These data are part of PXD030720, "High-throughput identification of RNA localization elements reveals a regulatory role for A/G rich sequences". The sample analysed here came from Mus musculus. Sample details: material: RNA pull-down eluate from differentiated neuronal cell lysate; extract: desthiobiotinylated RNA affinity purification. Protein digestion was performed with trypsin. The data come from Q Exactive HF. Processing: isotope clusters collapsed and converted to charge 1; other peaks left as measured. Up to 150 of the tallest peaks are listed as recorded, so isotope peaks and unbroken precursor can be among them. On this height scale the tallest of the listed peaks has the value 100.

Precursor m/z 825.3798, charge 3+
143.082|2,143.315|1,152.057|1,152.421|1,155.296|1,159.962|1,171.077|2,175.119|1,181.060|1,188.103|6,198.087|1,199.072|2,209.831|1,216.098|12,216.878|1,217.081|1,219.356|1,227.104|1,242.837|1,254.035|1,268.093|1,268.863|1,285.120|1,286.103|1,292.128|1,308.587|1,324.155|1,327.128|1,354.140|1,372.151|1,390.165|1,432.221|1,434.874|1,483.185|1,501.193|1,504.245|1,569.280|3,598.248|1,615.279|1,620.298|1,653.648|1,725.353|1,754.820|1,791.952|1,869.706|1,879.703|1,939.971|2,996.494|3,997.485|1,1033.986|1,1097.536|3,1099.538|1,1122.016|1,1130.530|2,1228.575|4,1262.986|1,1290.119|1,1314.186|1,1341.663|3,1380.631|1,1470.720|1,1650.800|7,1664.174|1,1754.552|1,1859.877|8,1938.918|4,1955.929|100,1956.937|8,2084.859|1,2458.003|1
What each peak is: y(1) +R 175.119; y(3) +QE 432.221; y(4) +H 569.280; y(8) 996.494; y(9) +T 1097.536; y(10) +M 1228.575; y(11) +L 1341.663; y(16) 1955.929; b(2) +NT 216.098; b(4) +SS 390.165; y(16)-NH3 1938.918; y(17)-H2O²⁺ 1033.986; b(2)-H2O 198.087; b(2)-NH3 199.072; b(3)-H2O 285.120; b(3)-NH3 286.103; b(4)-H2O 372.151; b(5)-H2O 501.193; b(6)-H2O 598.248; a(2) 188.103; internal SE 217.081; internal EP 227.104; internal YQ 292.128; internal EPP 324.155; internal PPEYQ 615.279; y(16) M+1 1956.937
Proposed peptide: NTSSEPPEYQLMTGEQIHQER
Confidence: 90%
PTMs: none
Matched intensity: 78%
Protein match: Translation initiation factor IF-3, mitochondrial (Mtif3, Q9CZD5)
Protein's organism: Mus musculus
Order not fixed by the main ion series: N1-T2, P6-Q10, G14-I17, Q19-E20